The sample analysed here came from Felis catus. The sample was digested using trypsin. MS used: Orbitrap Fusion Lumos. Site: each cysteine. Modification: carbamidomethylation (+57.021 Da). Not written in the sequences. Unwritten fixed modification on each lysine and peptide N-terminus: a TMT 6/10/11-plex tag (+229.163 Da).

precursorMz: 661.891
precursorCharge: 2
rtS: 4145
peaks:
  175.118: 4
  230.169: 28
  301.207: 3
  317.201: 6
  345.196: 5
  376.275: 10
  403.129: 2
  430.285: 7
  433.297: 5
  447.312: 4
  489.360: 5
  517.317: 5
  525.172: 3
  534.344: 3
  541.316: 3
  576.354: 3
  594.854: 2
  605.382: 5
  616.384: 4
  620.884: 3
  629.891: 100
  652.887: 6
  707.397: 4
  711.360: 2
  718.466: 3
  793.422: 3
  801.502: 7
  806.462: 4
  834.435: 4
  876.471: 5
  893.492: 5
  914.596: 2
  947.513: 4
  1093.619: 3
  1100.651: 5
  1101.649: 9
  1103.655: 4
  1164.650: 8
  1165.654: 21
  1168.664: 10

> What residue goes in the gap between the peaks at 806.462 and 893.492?
The peaks are 87.030 apart, matching serine (S) with residue mass 87.032.

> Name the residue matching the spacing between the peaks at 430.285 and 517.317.
Subtraction gives 87.032, which matches the residue mass of serine (S) (87.032).

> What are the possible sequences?
SLSVMEAK
Est. probability: 99%

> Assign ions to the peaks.
230.17 [tag ion]; 317.20 [b1]; 345.20 [y4-H2O²⁺]; 376.28 [y1]; 430.29 [b2]; 447.31 [y2]; 517.32 [b3]; 576.35 [y3]; 616.38 [b4]; 652.89 [precursor-H2O²⁺]; 707.40 [y4]; 806.46 [y5]; 876.47 [b6]; 893.49 [y6]; 947.51 [b7]

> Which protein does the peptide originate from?
Alanine--tRNA ligase (AARS1, A0ABI7WAV0), residues 782 to 789.

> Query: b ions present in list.
b1, b2, b3, b4, b6 and b7.